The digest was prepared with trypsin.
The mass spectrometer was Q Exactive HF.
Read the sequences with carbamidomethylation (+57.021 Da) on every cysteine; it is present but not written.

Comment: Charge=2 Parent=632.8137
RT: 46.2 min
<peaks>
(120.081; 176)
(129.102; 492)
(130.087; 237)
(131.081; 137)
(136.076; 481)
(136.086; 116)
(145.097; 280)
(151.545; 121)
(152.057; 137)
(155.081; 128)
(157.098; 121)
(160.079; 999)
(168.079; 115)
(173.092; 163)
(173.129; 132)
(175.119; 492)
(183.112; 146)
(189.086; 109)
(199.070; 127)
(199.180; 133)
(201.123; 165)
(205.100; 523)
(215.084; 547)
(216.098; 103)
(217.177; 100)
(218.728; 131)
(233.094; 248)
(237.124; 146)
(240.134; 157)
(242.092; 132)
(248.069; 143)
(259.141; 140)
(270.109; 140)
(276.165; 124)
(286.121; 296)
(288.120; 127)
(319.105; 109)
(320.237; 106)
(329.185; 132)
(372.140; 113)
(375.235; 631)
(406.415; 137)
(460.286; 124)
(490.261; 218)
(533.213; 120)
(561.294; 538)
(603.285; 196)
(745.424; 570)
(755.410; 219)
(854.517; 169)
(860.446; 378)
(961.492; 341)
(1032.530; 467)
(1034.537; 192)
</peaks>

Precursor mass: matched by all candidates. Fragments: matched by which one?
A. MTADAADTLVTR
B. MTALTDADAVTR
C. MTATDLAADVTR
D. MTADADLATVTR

C.

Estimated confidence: near certain
Marked peaks: 175.119 [y1 +R], 276.165 [y2 +T], 375.235 [y3 +V], 490.261 [y4 +D], 561.294 [y5 +A], 745.424 [y7 +LA], 860.446 [y8 +D], 961.492 [y9 +T], 1032.530 [y10 +A], 233.094 [b2 +MT], 259.141 [y2-NH3], 215.084 [b2-H2O], 286.121 [b3-H2O], 205.100 [a2], 145.097 [internal TA-CO], 155.081 [internal TA-H2O], 173.092 [internal TA], 173.129 [internal VT-CO], 183.112 [internal VT-H2O], 201.123 [internal VT], 270.109 [internal ATD-H2O], 288.120 [internal ATD]